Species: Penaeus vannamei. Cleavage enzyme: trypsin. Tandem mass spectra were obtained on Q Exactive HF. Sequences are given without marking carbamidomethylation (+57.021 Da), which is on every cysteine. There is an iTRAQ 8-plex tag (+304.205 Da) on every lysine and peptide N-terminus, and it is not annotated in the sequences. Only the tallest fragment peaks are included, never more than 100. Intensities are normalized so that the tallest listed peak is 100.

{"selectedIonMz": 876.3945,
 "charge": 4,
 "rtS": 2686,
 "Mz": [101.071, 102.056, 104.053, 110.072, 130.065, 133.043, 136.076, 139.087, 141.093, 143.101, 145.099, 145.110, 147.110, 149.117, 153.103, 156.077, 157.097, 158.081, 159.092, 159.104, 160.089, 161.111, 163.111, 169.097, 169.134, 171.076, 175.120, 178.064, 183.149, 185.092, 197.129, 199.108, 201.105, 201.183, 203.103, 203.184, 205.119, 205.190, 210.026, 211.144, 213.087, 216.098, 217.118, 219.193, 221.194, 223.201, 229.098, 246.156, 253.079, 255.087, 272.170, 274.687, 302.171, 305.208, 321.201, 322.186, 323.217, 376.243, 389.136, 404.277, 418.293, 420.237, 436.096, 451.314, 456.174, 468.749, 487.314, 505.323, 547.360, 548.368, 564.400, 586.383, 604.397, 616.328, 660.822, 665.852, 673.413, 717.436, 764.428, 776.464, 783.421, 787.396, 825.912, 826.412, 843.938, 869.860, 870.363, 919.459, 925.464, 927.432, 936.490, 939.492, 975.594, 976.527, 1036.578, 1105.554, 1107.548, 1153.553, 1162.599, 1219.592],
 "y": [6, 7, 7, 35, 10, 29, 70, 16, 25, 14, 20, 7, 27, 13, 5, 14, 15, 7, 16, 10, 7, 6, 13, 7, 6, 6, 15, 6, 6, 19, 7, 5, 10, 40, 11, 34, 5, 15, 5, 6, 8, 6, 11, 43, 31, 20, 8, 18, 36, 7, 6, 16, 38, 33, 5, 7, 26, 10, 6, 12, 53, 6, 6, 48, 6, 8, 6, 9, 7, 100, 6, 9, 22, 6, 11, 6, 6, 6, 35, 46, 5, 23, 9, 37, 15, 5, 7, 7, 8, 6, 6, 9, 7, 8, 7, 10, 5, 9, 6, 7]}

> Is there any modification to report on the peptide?
No modification to report.

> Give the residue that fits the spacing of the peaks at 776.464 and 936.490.
The match is cysteine (C) with carbamidomethylation: gap 160.026, residue mass 160.031.

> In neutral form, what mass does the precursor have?
3501.549 Da. Working: subtract the proton mass 1.00728 from the m/z, then multiply by 4.

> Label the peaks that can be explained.
y1 = 451.314, y2 = 548.368, y2^2 = 274.687, y4 = 776.464, y5 = 936.490, y5^2 = 468.749, y7 = 1153.553, b1 = 418.293, b2 = 505.323, b3 = 604.397, b4 = 764.428, b6 = 976.527, b7 = 1105.554, b8 = 1219.592, y5-NH3 = 919.459, b2-H2O = 487.314, b3-H2O = 586.383, internal CCD = 436.096, internal PDEN = 456.174, imm. E = 102.056, imm. M = 104.053, imm. C(cam) = 133.043, imm. Y = 136.076

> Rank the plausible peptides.
LSVCPDENTCCDIGGGFYGCCPMPK
Match probability: 99%

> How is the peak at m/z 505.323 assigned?
Peak m/z 505.323 -> b2: the first 2 residues (LS), charge 1+.

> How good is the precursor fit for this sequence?
The computed m/z is 876.3927; the error is therefore +2.1 ppm.

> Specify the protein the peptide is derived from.
Putative granulins-like isoform X3 (C7M84_005208, A0A3R7P5Q2), residues 417 to 441.